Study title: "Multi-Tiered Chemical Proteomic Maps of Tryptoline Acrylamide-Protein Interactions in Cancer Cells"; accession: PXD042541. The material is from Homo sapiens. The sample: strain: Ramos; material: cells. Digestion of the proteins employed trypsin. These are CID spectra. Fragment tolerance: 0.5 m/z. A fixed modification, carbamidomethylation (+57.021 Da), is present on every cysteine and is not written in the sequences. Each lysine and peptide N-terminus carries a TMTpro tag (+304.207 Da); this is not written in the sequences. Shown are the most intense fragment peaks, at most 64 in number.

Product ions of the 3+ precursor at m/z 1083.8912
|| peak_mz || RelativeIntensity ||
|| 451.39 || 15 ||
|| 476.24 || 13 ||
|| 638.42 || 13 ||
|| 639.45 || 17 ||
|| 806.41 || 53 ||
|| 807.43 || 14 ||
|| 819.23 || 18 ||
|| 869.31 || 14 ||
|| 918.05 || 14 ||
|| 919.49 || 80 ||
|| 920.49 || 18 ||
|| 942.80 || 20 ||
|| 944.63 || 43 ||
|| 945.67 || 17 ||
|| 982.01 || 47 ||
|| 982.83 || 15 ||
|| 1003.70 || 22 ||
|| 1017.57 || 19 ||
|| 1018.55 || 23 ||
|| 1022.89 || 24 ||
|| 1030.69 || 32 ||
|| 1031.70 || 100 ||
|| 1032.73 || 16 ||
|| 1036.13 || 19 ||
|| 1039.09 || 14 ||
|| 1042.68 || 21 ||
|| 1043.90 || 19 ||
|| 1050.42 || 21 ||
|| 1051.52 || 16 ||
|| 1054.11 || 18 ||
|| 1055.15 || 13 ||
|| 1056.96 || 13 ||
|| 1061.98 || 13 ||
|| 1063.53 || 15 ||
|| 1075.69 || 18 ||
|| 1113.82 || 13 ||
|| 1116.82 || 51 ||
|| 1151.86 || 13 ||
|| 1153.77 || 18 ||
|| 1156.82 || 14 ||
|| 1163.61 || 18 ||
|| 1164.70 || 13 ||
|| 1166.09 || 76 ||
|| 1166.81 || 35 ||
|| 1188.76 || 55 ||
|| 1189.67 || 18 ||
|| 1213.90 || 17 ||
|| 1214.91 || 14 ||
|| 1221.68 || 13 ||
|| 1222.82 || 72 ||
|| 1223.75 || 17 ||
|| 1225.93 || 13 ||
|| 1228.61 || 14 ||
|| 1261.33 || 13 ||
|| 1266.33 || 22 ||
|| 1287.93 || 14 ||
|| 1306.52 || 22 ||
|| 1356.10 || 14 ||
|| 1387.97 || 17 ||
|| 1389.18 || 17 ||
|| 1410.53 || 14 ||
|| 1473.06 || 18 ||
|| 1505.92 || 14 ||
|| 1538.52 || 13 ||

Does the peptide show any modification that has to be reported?
No, nothing to report.

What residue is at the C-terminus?
Arginine, i.e. R.

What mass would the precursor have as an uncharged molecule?
Result 3248.652 Da; calc: (m/z − 1.00728) × 3.

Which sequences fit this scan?
HLEFLPDSFDAGSNQVLGVLSQDGIMR - 99%

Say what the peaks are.
y(4): 476.24
y(7): 806.41
y(8): 919.49
y(9): 1018.55
y(10): 1075.69
y(11): 1188.76
y(22)++: 1153.77
b(5): 944.63
b(7): 1156.82
b(10): 1505.92
b(14)++: 918.05
b(15)++: 982.01
b(16)++: 1031.70
b(18)++: 1116.82
b(19)++: 1166.09
b(20)++: 1222.82
b(21)++: 1266.33
b(23)++: 1387.97
b(25)++: 1473.06
b(26)++: 1538.52
b(20)-H2O++: 1213.90
y(7) isotope: 807.43
y(8) isotope: 920.49
b(5) isotope: 945.67
y(11) isotope: 1189.67